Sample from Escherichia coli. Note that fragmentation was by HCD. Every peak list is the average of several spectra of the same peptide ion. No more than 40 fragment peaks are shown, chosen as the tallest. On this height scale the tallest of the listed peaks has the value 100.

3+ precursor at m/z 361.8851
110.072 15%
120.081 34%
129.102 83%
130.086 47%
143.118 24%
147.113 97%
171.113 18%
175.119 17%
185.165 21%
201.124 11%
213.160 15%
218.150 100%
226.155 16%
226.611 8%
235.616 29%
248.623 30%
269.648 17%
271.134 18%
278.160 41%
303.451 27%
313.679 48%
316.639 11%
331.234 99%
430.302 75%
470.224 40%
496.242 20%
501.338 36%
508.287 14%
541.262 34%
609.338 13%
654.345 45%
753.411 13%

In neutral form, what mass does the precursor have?
1082.633 Da, from (m/z − 1.00728) × 3.

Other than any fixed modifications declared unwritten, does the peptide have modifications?
No, none to report.

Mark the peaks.
147.113 (y(1)+), 218.150 (y(2)+), 331.234 (y(3)+), 430.302 (y(4)+), 501.338 (y(5)+), 226.155 (b(2)+), 470.224 (b(4)+), 235.616 (b(4)++), 654.345 (b(6)+), 753.411 (b(7)+), 129.102 (y(1)-H2O+), 130.086 (y(1)-NH3+), 201.124 (y(2)-NH3+), 226.611 (b(4)-H2O++), 143.118 (internal AV-CO), 171.113 (internal AV), 185.165 (internal VL-CO), 213.160 (internal VL)

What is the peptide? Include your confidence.
PKEDLAVLAK (prob. 0.99)

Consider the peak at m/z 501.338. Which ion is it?
Ion: y(5)+. m/z: 501.338. Corresponds to the last 5 residues (AVLAK), charge 1+.